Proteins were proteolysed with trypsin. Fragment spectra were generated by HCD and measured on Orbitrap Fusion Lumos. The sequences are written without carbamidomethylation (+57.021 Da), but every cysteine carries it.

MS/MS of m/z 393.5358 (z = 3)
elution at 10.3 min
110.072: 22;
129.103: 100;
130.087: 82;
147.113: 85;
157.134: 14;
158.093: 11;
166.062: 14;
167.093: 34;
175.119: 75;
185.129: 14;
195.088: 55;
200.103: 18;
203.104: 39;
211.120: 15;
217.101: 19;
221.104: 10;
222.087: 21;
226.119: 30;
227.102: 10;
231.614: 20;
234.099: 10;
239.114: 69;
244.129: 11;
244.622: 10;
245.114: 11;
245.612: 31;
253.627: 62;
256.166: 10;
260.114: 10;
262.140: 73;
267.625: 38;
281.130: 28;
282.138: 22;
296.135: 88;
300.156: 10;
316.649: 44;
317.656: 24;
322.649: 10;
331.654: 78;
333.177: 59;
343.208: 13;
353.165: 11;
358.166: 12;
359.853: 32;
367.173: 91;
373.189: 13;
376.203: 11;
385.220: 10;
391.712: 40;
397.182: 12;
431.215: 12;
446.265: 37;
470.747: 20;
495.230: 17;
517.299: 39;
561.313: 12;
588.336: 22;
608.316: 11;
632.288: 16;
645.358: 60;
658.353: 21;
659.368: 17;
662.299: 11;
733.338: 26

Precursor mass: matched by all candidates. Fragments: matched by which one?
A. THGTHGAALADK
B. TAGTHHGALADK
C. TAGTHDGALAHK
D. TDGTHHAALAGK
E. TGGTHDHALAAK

Final answer: A, THGTHGAALADK. Matched b and y ions per candidate: 18 for A, 10 for B, 1 for C, 1 for D and 1 for E.

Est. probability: 99%
What each peak is: 110.07 [imm(H)]; 129.10 [y1-H2O]; 130.09 [y1-NH3]; 147.11 [y1]; 157.13 [int AL-CO]; 167.09 [y3^2+]; 185.13 [int AL]; 195.09 [int HG]; 200.10 [int GAA]; 211.12 [a2]; 221.10 [b2-H2O]; 239.11 [b2]; 244.13 [y2-H2O]; 245.11 [y2-NH3]; 256.17 [int AAL]; 262.14 [y2]; 267.63 [b5^2+]; 296.14 [b3]; 300.16 [int LAD]; 322.65 [b7-H2O^2+]; 331.65 [b7^2+]; 333.18 [y3]; 358.17 [b8-H2O^2+]; 359.85 [y11^3+]; 367.17 [b8^2+]; 391.71 [y8^2+]; 397.18 [b4]; 446.27 [y4]; 470.75 [y10^2+]; 517.30 [y5]; 588.34 [y6]; 645.36 [y7]; 662.30 [b7]; 733.34 [b8]